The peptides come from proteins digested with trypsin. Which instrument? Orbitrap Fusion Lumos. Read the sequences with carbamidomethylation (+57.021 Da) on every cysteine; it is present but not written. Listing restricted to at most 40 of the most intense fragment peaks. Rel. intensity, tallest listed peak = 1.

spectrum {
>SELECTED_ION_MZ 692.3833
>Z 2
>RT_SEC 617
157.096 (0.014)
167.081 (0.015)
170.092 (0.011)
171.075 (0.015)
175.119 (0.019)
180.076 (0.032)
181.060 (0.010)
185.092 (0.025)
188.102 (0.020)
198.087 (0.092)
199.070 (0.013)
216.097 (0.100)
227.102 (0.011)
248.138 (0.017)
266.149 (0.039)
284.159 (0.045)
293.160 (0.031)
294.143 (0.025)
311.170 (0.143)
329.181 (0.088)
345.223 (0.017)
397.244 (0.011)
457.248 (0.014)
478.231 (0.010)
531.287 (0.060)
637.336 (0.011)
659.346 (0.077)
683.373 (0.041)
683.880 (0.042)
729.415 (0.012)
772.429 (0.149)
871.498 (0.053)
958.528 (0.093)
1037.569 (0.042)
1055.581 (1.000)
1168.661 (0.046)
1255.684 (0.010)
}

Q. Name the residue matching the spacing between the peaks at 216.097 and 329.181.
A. Here the gap is 113.084, a match for leucine or isoleucine (L/I) with its residue mass of 113.084.

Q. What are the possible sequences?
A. QSIPSVLQGEVAR
Confidence in the match: very strong, 99%
Also possible: none close

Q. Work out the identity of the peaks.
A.
* 1055.581 = y_10
* 772.429 = y_7
* 311.170 = b_3-H2O
* 216.097 = b_2
* 958.528 = y_9
* 198.087 = b_2-H2O
* 329.181 = b_3
* 659.346 = y_6
* 531.287 = y_5
* 871.498 = y_8
* 1168.661 = y_11
* 284.159 = internal PSV
* 1037.569 = y_10-H2O
* 683.880 = parent-H2O²⁺ M+1
* 683.373 = parent-H2O²⁺
* 266.149 = internal PSV-H2O
* 185.092 = internal PS
* 188.102 = a_2
* 175.119 = y_1
* 345.223 = y_3
* 167.081 = internal PS-H2O
* 157.096 = internal PS-CO
* 199.070 = b_2-NH3
* 397.244 = internal IPSV